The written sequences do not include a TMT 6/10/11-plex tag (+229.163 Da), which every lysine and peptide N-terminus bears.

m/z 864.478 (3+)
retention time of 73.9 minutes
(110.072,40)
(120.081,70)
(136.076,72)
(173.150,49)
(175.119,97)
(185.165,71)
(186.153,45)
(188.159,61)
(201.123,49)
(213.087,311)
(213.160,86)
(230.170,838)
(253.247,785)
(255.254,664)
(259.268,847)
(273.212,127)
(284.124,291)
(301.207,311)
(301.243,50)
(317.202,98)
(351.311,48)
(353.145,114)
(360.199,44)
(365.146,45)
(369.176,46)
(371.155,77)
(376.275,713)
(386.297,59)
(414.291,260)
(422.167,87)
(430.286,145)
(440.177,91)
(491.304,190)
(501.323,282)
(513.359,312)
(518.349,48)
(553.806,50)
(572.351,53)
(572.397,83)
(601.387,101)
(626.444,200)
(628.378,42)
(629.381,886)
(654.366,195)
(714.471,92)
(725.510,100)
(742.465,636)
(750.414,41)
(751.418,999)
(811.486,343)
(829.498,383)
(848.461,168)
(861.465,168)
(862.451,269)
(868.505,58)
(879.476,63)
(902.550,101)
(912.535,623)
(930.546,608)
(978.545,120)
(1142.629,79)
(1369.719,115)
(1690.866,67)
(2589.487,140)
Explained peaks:
ion	m/z
y1	376.275
y2	491.304
y3	654.366
y4	751.418
y5	879.476
y6	978.545
b1	317.202
b2	430.286
b3	501.323
b4	629.381
b5	742.465
b6	829.498
b7	930.546
b9	1142.629
y5-H2O	861.465
y5-NH3	862.451
b6-H2O	811.486
b7-H2O	912.535
b12-H2O	1369.719
a4	601.387
a5	714.471
a7	902.550
int(LV-CO)	185.165
int(IS)	201.123
int(PD)	213.087
int(LV)	213.160
int(PDA)	284.124
int(PDAS)	371.155
imm. Y	136.076
whole tag	230.170
Call: SIAQISTPDASSLLVQPYDK (prob. 90%)
Theoretical neutral mass: 2590.4260 Da; Protein: Ribosome-recycling factor, chloroplastic (KIW84_061683, A0A9D4W348); Residues: 135-154; Measured neutral mass: 2590.412 Da

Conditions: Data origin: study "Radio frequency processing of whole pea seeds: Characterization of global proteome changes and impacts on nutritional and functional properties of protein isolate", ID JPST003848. Sample from Lathyrus oleraceus subsp. oleraceus. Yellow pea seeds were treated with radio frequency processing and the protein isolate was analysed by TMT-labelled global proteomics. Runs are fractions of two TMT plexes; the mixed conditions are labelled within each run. Conditions of this sample: material: seed protein isolate. Protein digestion was performed with trypsin. Instrument: Q Exactive.